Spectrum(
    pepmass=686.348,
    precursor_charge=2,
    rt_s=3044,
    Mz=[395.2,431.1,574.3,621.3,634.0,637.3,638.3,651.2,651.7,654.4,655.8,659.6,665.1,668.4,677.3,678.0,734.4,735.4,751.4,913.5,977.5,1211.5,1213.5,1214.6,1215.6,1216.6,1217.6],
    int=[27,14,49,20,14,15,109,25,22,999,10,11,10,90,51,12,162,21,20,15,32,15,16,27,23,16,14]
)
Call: (+304.21)-AM(+15.99)DLPEGYR
Assignment confidence: 0.90
Elemental formula: C53[13C]7H95N13[15N]2O19S | Calculated mass: 1370.6825 Da | Matched intensity: 24% | Cleavages seen: 3 of 8 | Source protein: Putative restriction endonuclease domain-containing protein (KY5_3333c, A0A291Q9G7) | Position in protein: 29-37 | Measured neutral mass: 1370.681 Da | Residues the ladder does not order: A1-D3, P5-E6, G7-R9
Explained peaks: 734.4 -> y6+, 638.3 -> b3+, 677.3 -> prec-H2O++, 977.5 -> b6+, 395.2 -> y3+, 735.4 -> y6+ isotope, 621.3 -> y5+, 751.4 -> b4+

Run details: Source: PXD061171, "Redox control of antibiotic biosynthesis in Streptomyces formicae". The sample derives from Streptomyces formicae. Recorded for this sample: material: whole-cell biomass; medium: SFM agar; time: 5 days growth. The enzyme used for digestion was trypsin. Mass spectrometer Orbitrap Eclipse, fragmentation CID. Expect fragment mass errors of up to 0.5 m/z.